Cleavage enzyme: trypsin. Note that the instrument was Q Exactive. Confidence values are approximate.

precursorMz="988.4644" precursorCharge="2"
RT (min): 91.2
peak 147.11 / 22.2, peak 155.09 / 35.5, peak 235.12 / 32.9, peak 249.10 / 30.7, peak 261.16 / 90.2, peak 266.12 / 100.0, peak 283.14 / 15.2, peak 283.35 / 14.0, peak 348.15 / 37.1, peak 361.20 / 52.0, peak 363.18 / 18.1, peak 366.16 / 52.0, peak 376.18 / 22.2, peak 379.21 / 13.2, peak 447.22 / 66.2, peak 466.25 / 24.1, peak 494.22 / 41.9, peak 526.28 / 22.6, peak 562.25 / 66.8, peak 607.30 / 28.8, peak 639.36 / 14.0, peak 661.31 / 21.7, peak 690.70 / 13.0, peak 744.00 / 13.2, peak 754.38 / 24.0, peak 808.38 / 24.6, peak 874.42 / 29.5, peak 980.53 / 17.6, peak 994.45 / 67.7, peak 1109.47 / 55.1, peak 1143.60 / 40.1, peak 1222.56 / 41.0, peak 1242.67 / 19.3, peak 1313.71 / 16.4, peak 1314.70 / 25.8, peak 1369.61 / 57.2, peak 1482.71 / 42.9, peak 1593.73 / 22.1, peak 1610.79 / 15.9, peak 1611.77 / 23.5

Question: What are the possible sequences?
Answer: MPHQLFIN(+0.98)GEFVDADGGK 0.99

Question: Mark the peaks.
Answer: 147.11 (y1) | 235.12 (int. PH) | 261.16 (y3) | 266.12 (int. HQ) | 348.15 (b3-H2O) | 363.18 (int. PHQ) | 366.16 (b3) | 376.18 (y4) | 379.21 (int. HQL) | 447.22 (y5) | 494.22 (b4) | 526.28 (int. HQLF) | 562.25 (y6) | 607.30 (b5) | 661.31 (y7) | 754.38 (b6) | 808.38 (y8) | 874.42 (y16²⁺) | 994.45 (y10) | 1109.47 (y11) | 1222.56 (y12) | 1369.61 (y13) | 1482.71 (y14) | 1593.73 (y15-NH3)

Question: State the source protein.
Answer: formyltetrahydrofolate dehydrogenase (aldh1l1, A0A8C4HCS5), residues 459 to 476.

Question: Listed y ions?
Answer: y1, y3, y4, y5, y6, y7, y8, y10, y11, y12, y13, y14 and y16.